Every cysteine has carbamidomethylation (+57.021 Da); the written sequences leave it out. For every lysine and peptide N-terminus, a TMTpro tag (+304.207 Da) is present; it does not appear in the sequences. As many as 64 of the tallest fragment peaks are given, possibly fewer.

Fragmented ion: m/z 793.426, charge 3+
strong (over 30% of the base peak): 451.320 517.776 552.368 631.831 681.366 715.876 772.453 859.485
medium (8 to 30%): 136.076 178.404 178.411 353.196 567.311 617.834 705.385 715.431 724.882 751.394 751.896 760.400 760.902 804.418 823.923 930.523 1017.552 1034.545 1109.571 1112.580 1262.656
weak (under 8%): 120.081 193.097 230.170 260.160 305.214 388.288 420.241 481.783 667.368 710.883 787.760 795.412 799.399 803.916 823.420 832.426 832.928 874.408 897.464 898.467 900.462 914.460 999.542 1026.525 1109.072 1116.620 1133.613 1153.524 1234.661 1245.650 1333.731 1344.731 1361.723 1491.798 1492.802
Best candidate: REDTLDVEVSASGYTK - 99%
Mods: only the fixed ones
Monoisotopic mass: 2377.2622 Da
Intensity explained: 81%
Protein: Serine/threonine-protein kinase RIO2 (RIOK2, Q9BVS4)
Order not shown by the fragments: R1-D3, T4-D6
Matched peaks: b8^2 (631.831); b6^2 (517.776); y2 (552.368); y5 (859.485); y4 (772.453); y1 (451.320); b9^2 (681.366); b10-18^2 (715.876); y7 (1017.552); b10^2 (724.882); b8 (1262.656); b6 (1034.545); y3 (715.431); b3^2 (353.196); b11-18^2+i (751.896); y6 (930.523); b7^2 (567.311); b11-18^2 (751.394); imm Y (136.076); b12^2+i (804.418); b13-18^2+i (823.923); b11^2+i (760.902); b3 (705.385); b11^2 (760.400); y8 (1116.620); b13^2+i (832.928); a8 (1234.661); b12^2 (803.916); b13-18^2 (823.420); b9 (1361.723); b7 (1133.613); whole tag (305.214); b13^2 (832.426); y10 (1344.731); y7-18 (999.542); precursor-17^3 (787.760); a9 (1333.731)

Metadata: The specimen is from Homo sapiens. Proteins were cut into peptides with trypsin. Instrument and fragmentation method: Orbitrap Fusion Lumos, HCD.